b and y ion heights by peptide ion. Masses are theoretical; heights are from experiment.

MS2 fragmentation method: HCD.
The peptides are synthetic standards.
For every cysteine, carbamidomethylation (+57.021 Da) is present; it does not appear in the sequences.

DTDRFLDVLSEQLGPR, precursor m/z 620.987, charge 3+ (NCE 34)
m/z = 175.119; I = 8; label = y1 / m/z = 217.082; I = 9; label = b2 / m/z = 272.172; I = 9; label = y2 / m/z = 318.143; I = 1; label = b5++ / m/z = 329.193; I = 42; label = y3
m/z = 374.685; I = 1; label = b6++ / m/z = 393.709; I = 1; label = y7++ / m/z = 432.198; I = 5; label = b7++ / m/z = 442.277; I = 22; label = y4 / m/z = 481.733; I = 3; label = b8++
m/z = 488.210; I = 4; label = b4 / m/z = 557.299; I = 1; label = y10++ / m/z = 570.336; I = 26; label = y5 / m/z = 581.791; I = 2; label = b10++ / m/z = 635.278; I = 5; label = b5
m/z = 699.378; I = 22; label = y6 / m/z = 748.362; I = 12; label = b6 / m/z = 766.883; I = 1; label = b13++ / m/z = 786.410; I = 94; label = y7 / m/z = 822.939; I = 3; label = y14++
m/z = 863.389; I = 100; label = b7 / m/z = 899.495; I = 22; label = y8 / m/z = 962.458; I = 54; label = b8 / m/z = 998.563; I = 2; label = y9 / m/z = 1075.542; I = 12; label = b9
m/z = 1113.590; I = 2; label = y10 / m/z = 1162.574; I = 2; label = b10 / m/z = 1291.616; I = 4; label = b11 / m/z = 1419.675; I = 2; label = b12

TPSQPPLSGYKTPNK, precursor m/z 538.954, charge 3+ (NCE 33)
m/z = 147.113; I = 6; label = y1 / m/z = 199.108; I = 15; label = b2 / m/z = 261.156; I = 3; label = y2 / m/z = 286.140; I = 3; label = b3 / m/z = 294.179; I = 1; label = y5++
m/z = 358.208; I = 14; label = y3 / m/z = 375.711; I = 1; label = y6++ / m/z = 404.222; I = 2; label = y7++ / m/z = 414.198; I = 14; label = b4 / m/z = 447.738; I = 5; label = y8++
m/z = 459.256; I = 8; label = y4 / m/z = 504.280; I = 2; label = y9++ / m/z = 511.251; I = 13; label = b5 / m/z = 552.806; I = 14; label = y10++ / m/z = 578.803; I = 1; label = b11++
m/z = 587.351; I = 5; label = y5 / m/z = 601.332; I = 100; label = y11++ / m/z = 608.304; I = 2; label = b6 / m/z = 629.327; I = 1; label = b12++ / m/z = 665.362; I = 1; label = y12++
m/z = 708.878; I = 5; label = y13++ / m/z = 721.388; I = 2; label = b7 / m/z = 750.414; I = 2; label = y6 / m/z = 757.404; I = 1; label = y14++ / m/z = 807.436; I = 6; label = y7
m/z = 865.441; I = 1; label = b9 / m/z = 894.468; I = 12; label = y8 / m/z = 1007.552; I = 3; label = y9 / m/z = 1028.505; I = 1; label = b10 / m/z = 1104.605; I = 6; label = y10
m/z = 1201.658; I = 6; label = y11

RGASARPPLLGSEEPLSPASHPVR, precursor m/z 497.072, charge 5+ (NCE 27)
m/z = 175.119; I = 4; label = y1 / m/z = 186.124; I = 2; label = y3++ / m/z = 255.145; I = 2; label = y7+++ / m/z = 298.169; I = 15; label = y5++ / m/z = 300.172; I = 2; label = b6++
m/z = 333.688; I = 3; label = y6++ / m/z = 354.201; I = 71; label = y10+++ / m/z = 371.240; I = 16; label = y3 / m/z = 382.214; I = 38; label = y7++ / m/z = 388.560; I = 2; label = b12+++
m/z = 425.730; I = 47; label = y8++ / m/z = 453.767; I = 27; label = b9++ / m/z = 469.241; I = 2; label = y13+++ / m/z = 482.272; I = 12; label = y9++ / m/z = 488.248; I = 4; label = y14+++
m/z = 508.299; I = 4; label = y4 / m/z = 510.309; I = 25; label = b10++ / m/z = 530.799; I = 76; label = y10++ / m/z = 538.820; I = 39; label = b11++ / m/z = 582.336; I = 34; label = b12++
m/z = 595.320; I = 13; label = y11++ / m/z = 595.331; I = 13; label = y5 / m/z = 646.857; I = 100; label = b13++ / m/z = 666.368; I = 6; label = y6 / m/z = 703.357; I = 2; label = y13++
m/z = 711.378; I = 81; label = b14++ / m/z = 763.421; I = 24; label = y7 / m/z = 816.447; I = 3; label = b16++ / m/z = 850.453; I = 18; label = y8 / m/z = 963.537; I = 3; label = y9

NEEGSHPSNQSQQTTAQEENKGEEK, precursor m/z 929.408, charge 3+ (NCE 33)
m/z = 147.113; I = 20; label = y1 / m/z = 244.093; I = 63; label = b2 / m/z = 276.155; I = 36; label = y2 / m/z = 373.135; I = 31; label = b3 / m/z = 462.219; I = 45; label = y4
m/z = 540.721; I = 19; label = b10++ / m/z = 545.754; I = 16; label = y9++ / m/z = 590.314; I = 25; label = y5 / m/z = 648.266; I = 21; label = b12++ / m/z = 654.248; I = 77; label = b6
m/z = 704.357; I = 41; label = y6 / m/z = 712.295; I = 22; label = b13++ / m/z = 833.400; I = 35; label = y7 / m/z = 962.443; I = 66; label = y8 / m/z = 1066.988; I = 100; label = y19++
m/z = 1080.434; I = 35; label = b10 / m/z = 1090.501; I = 67; label = y9 / m/z = 1161.538; I = 83; label = y10 / m/z = 1256.034; I = 19; label = b23++ / m/z = 1262.586; I = 92; label = y11
m/z = 1295.525; I = 49; label = b12 / m/z = 1363.634; I = 50; label = y12 / m/z = 1491.692; I = 23; label = y13

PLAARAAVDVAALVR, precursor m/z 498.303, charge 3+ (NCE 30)
m/z = 175.119; I = 7; label = y1 / m/z = 211.144; I = 10; label = b2 / m/z = 274.187; I = 2; label = y2 / m/z = 282.181; I = 1; label = b3 / m/z = 326.200; I = 4; label = b7++
m/z = 375.735; I = 3; label = b8++ / m/z = 387.271; I = 6; label = y3 / m/z = 433.248; I = 17; label = b9++ / m/z = 458.309; I = 15; label = y4 / m/z = 482.782; I = 3; label = b10++
m/z = 518.301; I = 3; label = b11++ / m/z = 529.346; I = 24; label = y5 / m/z = 570.846; I = 1; label = y11++ / m/z = 606.365; I = 8; label = y12++ / m/z = 628.414; I = 11; label = y6
m/z = 641.883; I = 100; label = y13++ / m/z = 651.394; I = 5; label = b7 / m/z = 698.425; I = 69; label = y14++ / m/z = 743.441; I = 9; label = y7 / m/z = 750.462; I = 2; label = b8
m/z = 842.509; I = 2; label = y8 / m/z = 865.489; I = 17; label = b9 / m/z = 964.557; I = 3; label = b10 / m/z = 984.584; I = 2; label = y10 / m/z = 1035.595; I = 1; label = b11

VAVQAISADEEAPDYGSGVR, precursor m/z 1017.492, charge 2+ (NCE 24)
m/z = 171.113; I = 7; label = b2 / m/z = 175.119; I = 6; label = y1 / m/z = 270.181; I = 6; label = b3 / m/z = 331.209; I = 7; label = y3 / m/z = 398.240; I = 10; label = b4
m/z = 418.241; I = 4; label = y4 / m/z = 469.277; I = 40; label = b5 / m/z = 475.262; I = 20; label = y5 / m/z = 582.361; I = 37; label = b6 / m/z = 638.326; I = 17; label = y6
m/z = 669.393; I = 9; label = b7 / m/z = 740.430; I = 9; label = b8 / m/z = 753.353; I = 3; label = y7 / m/z = 850.405; I = 100; label = y8 / m/z = 855.457; I = 7; label = b9
m/z = 882.905; I = 13; label = y17++ / m/z = 921.442; I = 42; label = y9 / m/z = 932.440; I = 3; label = y18++ / m/z = 984.500; I = 7; label = b10 / m/z = 1050.485; I = 19; label = y10
m/z = 1113.542; I = 13; label = b11 / m/z = 1179.528; I = 16; label = y11 / m/z = 1184.579; I = 21; label = b12 / m/z = 1294.555; I = 44; label = y12 / m/z = 1365.592; I = 26; label = y13
m/z = 1452.624; I = 90; label = y14 / m/z = 1565.708; I = 27; label = y15 / m/z = 1636.745; I = 20; label = y16 / m/z = 1764.803; I = 3; label = y17

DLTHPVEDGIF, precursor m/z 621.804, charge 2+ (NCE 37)
m/z = 166.086; I = 100; label = y1 / m/z = 229.118; I = 7; label = b2 / m/z = 279.170; I = 4; label = y2 / m/z = 330.166; I = 2; label = b3 / m/z = 457.224; I = 1; label = y8++
m/z = 467.225; I = 45; label = b4 / m/z = 564.278; I = 8; label = b5 / m/z = 564.290; I = 8; label = y10++ / m/z = 663.346; I = 11; label = b6 / m/z = 792.389; I = 7; label = b7
m/z = 907.416; I = 7; label = b8 / m/z = 964.437; I = 43; label = b9 / m/z = 1077.521; I = 4; label = b10

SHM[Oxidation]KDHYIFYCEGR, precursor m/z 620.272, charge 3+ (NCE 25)
m/z = 175.119; I = 2; label = y1 / m/z = 225.098; I = 42; label = b2 / m/z = 232.140; I = 11; label = y2 / m/z = 261.110; I = 2; label = y4++ / m/z = 308.131; I = 2; label = b5++
m/z = 342.642; I = 4; label = y5++ / m/z = 361.183; I = 4; label = y3 / m/z = 372.134; I = 4; label = b3 / m/z = 376.661; I = 13; label = b6++ / m/z = 416.176; I = 5; label = y6++
m/z = 458.193; I = 57; label = b7++ / m/z = 472.718; I = 2; label = y7++ / m/z = 500.229; I = 1; label = b4 / m/z = 514.735; I = 81; label = b8++ / m/z = 521.214; I = 22; label = y4
m/z = 554.250; I = 3; label = y8++ / m/z = 588.269; I = 29; label = b9++ / m/z = 615.255; I = 5; label = b5 / m/z = 622.779; I = 11; label = y9++ / m/z = 669.800; I = 11; label = b10++
m/z = 680.293; I = 2; label = y10++ / m/z = 684.277; I = 48; label = y5 / m/z = 744.340; I = 9; label = y11++ / m/z = 749.816; I = 2; label = b11++ / m/z = 752.314; I = 7; label = b6
m/z = 814.337; I = 6; label = b12++ / m/z = 817.858; I = 42; label = y12++ / m/z = 831.345; I = 100; label = y6 / m/z = 842.848; I = 1; label = b13++ / m/z = 886.388; I = 1; label = y13++
m/z = 915.378; I = 2; label = b7 / m/z = 944.429; I = 44; label = y7 / m/z = 1028.462; I = 2; label = b8 / m/z = 1107.493; I = 10; label = y8 / m/z = 1175.530; I = 1; label = b9

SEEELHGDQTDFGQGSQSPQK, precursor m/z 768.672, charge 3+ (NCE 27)
m/z = 147.113; I = 12; label = y1 / m/z = 217.082; I = 28; label = b2 / m/z = 346.124; I = 7; label = b3 / m/z = 372.224; I = 35; label = y3 / m/z = 430.217; I = 6; label = y8++
m/z = 458.728; I = 10; label = y9++ / m/z = 459.256; I = 18; label = y4 / m/z = 513.212; I = 6; label = b9++ / m/z = 532.262; I = 10; label = y10++ / m/z = 587.315; I = 11; label = y5
m/z = 621.249; I = 30; label = b11++ / m/z = 674.347; I = 20; label = y6 / m/z = 694.784; I = 10; label = b12++ / m/z = 723.294; I = 15; label = b13++ / m/z = 725.310; I = 10; label = b6
m/z = 731.368; I = 100; label = y7 / m/z = 859.427; I = 24; label = y8 / m/z = 897.358; I = 7; label = b8 / m/z = 916.448; I = 55; label = y9 / m/z = 1025.417; I = 20; label = b9
m/z = 1044.467; I = 9; label = y19++ / m/z = 1063.517; I = 14; label = y10 / m/z = 1126.465; I = 5; label = b10 / m/z = 1178.544; I = 6; label = y11 / m/z = 1241.492; I = 38; label = b11
m/z = 1388.560; I = 12; label = b12 / m/z = 1445.582; I = 6; label = b13

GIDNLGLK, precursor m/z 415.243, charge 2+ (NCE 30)
m/z = 147.113; I = 15; label = y1 / m/z = 171.113; I = 14; label = b2 / m/z = 260.197; I = 8; label = y2 / m/z = 286.140; I = 3; label = b3 / m/z = 317.218; I = 15; label = y3
m/z = 400.183; I = 14; label = b4 / m/z = 430.302; I = 7; label = y4 / m/z = 513.267; I = 4; label = b5 / m/z = 544.345; I = 12; label = y5 / m/z = 659.372; I = 100; label = y6

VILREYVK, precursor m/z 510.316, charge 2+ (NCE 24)
m/z = 147.113; I = 79; label = y1 / m/z = 213.160; I = 21; label = b2 / m/z = 246.181; I = 15; label = y2 / m/z = 326.244; I = 1; label = b3 / m/z = 387.729; I = 9; label = b6++
m/z = 404.240; I = 9; label = y6++ / m/z = 409.245; I = 13; label = y3 / m/z = 437.263; I = 1; label = b7++ / m/z = 460.782; I = 19; label = y7++ / m/z = 482.345; I = 3; label = b4
m/z = 538.287; I = 3; label = y4 / m/z = 611.388; I = 15; label = b5 / m/z = 694.388; I = 5; label = y5 / m/z = 774.451; I = 40; label = b6 / m/z = 807.472; I = 42; label = y6
m/z = 873.519; I = 100; label = b7 / m/z = 920.556; I = 6; label = y7